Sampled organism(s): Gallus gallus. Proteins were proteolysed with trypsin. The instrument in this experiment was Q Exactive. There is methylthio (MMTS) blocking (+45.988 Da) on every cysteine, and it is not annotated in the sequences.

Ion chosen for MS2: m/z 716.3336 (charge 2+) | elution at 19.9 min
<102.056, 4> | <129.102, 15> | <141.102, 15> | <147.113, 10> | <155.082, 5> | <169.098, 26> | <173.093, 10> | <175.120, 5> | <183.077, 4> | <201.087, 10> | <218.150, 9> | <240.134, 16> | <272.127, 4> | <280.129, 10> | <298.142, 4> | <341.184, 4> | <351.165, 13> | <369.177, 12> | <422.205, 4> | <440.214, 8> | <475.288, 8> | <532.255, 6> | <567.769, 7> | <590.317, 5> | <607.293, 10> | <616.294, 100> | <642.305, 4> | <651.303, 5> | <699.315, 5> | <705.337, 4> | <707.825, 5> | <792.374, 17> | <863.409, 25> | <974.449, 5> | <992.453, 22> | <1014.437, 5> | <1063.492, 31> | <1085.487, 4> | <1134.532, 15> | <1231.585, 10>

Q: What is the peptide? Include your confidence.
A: EAPAAEASDDKEAK [99%]

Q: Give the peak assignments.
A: {"147.113": "y1", "218.150": "y2", "475.288": "y4", "590.317": "y5", "705.337": "y6", "792.374": "y7", "863.409": "y8", "992.453": "y9", "1063.492": "y10", "532.255": "y10++", "1134.532": "y11", "567.769": "y11++", "1231.585": "y12", "616.294": "y12++", "201.087": "b2", "298.142": "b3", "369.177": "b4", "440.214": "b5", "1085.487": "b11", "129.102": "y1-H2O", "974.449": "y9-H2O", "607.293": "y12-H2O++", "183.077": "b2-H2O", "280.129": "b3-H2O", "351.165": "b4-H2O", "422.205": "b5-H2O", "102.056": "a1", "173.093": "a2", "341.184": "a4", "707.825": "precursor-NH3++", "141.102": "internal AP-CO", "169.098": "internal AP", "240.134": "internal APA"}

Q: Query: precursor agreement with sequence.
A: Calculated m/z 716.3335 implies an error of +0.1 ppm.

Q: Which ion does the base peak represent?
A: The peak at m/z 616.294 is y12++: the last 12 residues (PAAEASDDKEAK), charge 2+.